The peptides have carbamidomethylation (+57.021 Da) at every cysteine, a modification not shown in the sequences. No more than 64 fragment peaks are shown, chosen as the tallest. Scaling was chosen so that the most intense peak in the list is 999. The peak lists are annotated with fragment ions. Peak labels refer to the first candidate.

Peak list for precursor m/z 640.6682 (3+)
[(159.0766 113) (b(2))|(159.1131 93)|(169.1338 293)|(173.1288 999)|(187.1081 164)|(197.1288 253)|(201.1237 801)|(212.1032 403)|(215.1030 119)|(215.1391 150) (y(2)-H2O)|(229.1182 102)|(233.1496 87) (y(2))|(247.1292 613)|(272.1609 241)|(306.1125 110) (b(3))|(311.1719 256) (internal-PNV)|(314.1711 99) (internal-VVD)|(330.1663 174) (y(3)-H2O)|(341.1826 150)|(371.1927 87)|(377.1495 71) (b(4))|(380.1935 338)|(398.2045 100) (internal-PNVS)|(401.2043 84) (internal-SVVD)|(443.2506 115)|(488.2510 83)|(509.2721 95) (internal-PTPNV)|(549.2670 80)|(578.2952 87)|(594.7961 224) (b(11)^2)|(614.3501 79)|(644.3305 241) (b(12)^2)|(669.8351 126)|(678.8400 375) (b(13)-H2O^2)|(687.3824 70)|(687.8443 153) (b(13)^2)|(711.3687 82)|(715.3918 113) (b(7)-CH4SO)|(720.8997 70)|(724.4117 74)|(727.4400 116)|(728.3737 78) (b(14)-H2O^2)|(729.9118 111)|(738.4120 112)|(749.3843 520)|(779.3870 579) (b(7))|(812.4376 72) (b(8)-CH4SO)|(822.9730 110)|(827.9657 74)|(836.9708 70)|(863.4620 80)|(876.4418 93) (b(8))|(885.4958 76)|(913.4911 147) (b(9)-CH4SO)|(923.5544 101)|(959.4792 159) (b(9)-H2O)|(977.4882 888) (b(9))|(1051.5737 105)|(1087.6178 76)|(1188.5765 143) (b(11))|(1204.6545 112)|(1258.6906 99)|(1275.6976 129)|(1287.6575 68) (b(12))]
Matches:
1. TGM[+15.9949]AFRVPTPNVSVVDLT: high
Elemental formula: C84H138N22O27S
Error: +0.3 ppm
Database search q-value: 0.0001
Measured neutral mass: 1918.983 Da
Stretches of unproven order: T1-G2, F5-V7, P10-N11, V14-D16, L17-T18

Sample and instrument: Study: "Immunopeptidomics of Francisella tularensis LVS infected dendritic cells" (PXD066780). Enzyme: none (no digestion step). Analysis was carried out on Q Exactive.